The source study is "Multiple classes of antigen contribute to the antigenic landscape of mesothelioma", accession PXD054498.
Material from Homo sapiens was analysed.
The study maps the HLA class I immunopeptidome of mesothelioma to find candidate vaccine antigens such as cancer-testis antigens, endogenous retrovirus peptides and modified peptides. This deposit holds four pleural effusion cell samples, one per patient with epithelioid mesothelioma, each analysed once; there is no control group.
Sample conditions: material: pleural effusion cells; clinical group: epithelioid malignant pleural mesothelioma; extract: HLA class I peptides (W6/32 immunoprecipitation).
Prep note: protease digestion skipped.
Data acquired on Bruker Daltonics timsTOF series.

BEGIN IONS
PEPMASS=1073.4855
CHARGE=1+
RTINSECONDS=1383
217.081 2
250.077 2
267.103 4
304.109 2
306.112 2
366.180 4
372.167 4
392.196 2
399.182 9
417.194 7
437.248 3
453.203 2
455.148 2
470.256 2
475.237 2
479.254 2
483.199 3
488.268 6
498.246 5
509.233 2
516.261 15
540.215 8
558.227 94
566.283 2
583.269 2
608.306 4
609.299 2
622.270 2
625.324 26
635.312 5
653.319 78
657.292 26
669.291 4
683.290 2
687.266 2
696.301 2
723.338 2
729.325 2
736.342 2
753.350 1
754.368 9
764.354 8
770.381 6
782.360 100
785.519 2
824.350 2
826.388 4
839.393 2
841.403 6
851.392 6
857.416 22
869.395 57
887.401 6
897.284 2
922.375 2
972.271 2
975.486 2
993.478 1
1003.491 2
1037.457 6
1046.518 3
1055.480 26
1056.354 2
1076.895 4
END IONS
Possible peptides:
1) SESLVHESW (99%)
Modifications: none | Calculated monoisotopic mass: 1072.4825 Da | Cleavages seen: 7 of 8 | Observed mass: 1072.478 Da | Order taken from the database: S1-E2
Peak labels:
- b2, 217.081
- internal-HE, 267.103
- b3, 304.109
- internal-VHE, 366.180
- b4-H2O, 399.182
- b4, 417.194
- internal-SLVH, 437.248
- internal-VHES, 453.203
- internal-LVHE, 479.254
- a5, 488.268
- b5-H2O, 498.246
- b5, 516.261
- y4-H2O, 540.215
- y4, 558.227
- a6, 625.324
- b6-H2O, 635.312
- b6, 653.319
- y5, 657.292
- a7, 754.368
- b7-H2O, 764.354
- y6, 770.381
- b7, 782.360
- y7-H2O, 839.393
- a8, 841.403
- b8-H2O, 851.392
- y7, 857.416
- b8, 869.395
- precursor-H2O, 1055.480